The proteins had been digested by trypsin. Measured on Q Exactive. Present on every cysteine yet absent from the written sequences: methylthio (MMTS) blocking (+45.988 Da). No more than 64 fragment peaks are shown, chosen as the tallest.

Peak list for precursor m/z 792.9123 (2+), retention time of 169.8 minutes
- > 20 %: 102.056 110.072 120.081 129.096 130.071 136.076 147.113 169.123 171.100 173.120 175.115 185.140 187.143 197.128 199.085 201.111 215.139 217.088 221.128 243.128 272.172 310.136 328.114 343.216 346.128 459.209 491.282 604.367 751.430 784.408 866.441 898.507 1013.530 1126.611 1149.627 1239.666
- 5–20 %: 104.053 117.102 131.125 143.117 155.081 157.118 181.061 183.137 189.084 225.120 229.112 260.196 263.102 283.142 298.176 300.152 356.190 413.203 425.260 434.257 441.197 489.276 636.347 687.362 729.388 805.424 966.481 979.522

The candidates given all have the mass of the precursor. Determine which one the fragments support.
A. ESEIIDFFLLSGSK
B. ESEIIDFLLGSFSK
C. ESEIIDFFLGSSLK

The answer is ESEIIDFFLGSSLK, option C. Number of matched b and y ions: 9 for A, 7 for B and 11 for C.

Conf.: 0.99
Ions assigned: y1+ 147.113; y2+ 260.196; y4+ 434.257; y5+ 491.282; y6+ 604.367; y7+ 751.430; y8+ 898.507; y9+ 1013.530; y10+ 1126.611; b3+ 346.128; b4+ 459.209; b3-H2O+ 328.114; b4-H2O+ 441.197; a1+ 102.056; a2+ 189.084; precursor-NH3++ 784.408; imm. F 120.081